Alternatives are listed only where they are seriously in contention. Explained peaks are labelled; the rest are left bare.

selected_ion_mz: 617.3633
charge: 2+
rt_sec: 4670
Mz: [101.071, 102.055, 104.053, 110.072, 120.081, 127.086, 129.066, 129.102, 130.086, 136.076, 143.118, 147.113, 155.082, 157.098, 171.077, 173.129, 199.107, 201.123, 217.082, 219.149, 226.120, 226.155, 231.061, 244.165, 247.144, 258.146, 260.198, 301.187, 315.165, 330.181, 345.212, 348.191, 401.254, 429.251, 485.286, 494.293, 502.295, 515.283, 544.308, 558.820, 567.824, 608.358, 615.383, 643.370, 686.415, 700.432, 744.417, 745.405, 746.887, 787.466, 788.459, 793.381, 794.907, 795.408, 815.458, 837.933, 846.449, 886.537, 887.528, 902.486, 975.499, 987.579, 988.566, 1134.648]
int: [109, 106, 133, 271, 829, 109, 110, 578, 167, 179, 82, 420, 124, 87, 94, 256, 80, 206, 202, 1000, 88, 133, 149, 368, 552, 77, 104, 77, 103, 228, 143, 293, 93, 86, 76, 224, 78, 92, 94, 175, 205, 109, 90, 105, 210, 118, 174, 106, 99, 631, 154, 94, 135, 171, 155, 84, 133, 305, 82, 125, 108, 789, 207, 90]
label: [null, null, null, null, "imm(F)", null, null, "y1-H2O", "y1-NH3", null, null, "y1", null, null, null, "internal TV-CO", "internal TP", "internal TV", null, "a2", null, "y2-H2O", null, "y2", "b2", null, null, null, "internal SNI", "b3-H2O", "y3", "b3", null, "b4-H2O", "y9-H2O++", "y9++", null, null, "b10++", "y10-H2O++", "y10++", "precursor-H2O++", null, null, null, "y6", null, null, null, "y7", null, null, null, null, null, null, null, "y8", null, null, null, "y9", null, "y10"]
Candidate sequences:
#1 VFTVSNIKTPK (99%)
Calculated monoisotopic mass: 1232.7129 Da | Bond coverage: 8 of 10 | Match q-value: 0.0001 | Protein match: Synaptic vesicle glycoprotein 2B (SV2B, Q7L1I2) | Taxon: Homo sapiens | Order not shown by the fragments: N6-K8

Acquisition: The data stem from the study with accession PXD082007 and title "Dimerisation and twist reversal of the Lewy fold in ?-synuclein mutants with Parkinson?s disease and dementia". The sample originates from Homo sapiens. Experimental condition: material: brain; extract: sarkosyl-insoluble fraction; method: label-free LC-MS/MS, Q Exactive Plus. The protease here was trypsin. Spectra were acquired by HCD fragmentation.